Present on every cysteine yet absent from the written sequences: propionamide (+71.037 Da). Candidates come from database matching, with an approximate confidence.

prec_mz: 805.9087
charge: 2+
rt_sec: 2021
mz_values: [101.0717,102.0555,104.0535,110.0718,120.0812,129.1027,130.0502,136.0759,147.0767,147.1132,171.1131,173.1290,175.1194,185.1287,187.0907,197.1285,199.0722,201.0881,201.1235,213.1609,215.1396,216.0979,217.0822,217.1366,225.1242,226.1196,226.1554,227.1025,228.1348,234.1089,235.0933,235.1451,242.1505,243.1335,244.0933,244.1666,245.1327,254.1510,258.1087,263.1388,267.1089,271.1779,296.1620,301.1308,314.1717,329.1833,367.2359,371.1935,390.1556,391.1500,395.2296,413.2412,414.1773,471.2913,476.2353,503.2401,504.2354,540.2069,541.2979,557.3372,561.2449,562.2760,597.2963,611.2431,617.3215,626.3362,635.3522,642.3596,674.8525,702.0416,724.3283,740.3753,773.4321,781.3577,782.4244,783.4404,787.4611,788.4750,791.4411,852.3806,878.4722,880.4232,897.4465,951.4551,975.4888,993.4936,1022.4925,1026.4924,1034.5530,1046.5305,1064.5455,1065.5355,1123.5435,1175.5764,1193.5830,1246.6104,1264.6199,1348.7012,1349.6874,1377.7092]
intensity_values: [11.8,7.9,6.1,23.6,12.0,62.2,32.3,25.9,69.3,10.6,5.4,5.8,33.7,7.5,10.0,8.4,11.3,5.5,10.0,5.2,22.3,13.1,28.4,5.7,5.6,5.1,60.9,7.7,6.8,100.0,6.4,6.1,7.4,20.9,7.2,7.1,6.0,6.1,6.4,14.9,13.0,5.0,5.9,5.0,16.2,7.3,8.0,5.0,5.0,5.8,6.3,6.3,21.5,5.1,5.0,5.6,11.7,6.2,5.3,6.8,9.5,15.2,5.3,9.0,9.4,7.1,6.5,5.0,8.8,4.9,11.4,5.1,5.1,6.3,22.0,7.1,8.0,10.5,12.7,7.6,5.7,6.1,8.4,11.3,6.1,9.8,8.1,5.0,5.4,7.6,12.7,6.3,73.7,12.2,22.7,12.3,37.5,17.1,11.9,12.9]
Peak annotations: 101.0717 imm Q | 102.0555 a1 | 110.0718 imm H | 130.0502 y1-NH3 | 147.0767 y1 | 215.1396 a2 | 216.0979 y2-H2O | 217.0822 y2-NH3 | 225.1242 b2-H2O | 234.1089 y2 | 243.1335 b2 | 296.1620 b3-H2O | 314.1717 b3 | 329.1833 y3-H2O | 395.2296 b4-H2O | 413.2412 b4 | 541.2979 b5 | 597.2963 b11^2 | 773.4321 b7-H2O | 791.4411 b7 | 878.4722 b8 | 975.4888 b9-H2O | 993.4936 b9 | 1046.5305 b10-H2O | 1064.5455 b10 | 1175.5764 b11-H2O | 1193.5830 b11 | 1246.6104 b12-H2O | 1264.6199 b12 | 1377.7092 b13
Peptide candidates:
  ELAVQIHSDAEALSQ (confidence 99%)
Mods: none; Molecular formula: C68H111N19O26; Theoretical neutral mass: 1609.7948 Da; Error: +5.0 ppm; Matched intensity: 41%; Neutral mass: 1609.803 Da; Residues the ladder does not order: E1-L2, I6-H7

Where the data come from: Proteins were subjected to digestion with trypsin. Acquisition was done on Q Exactive.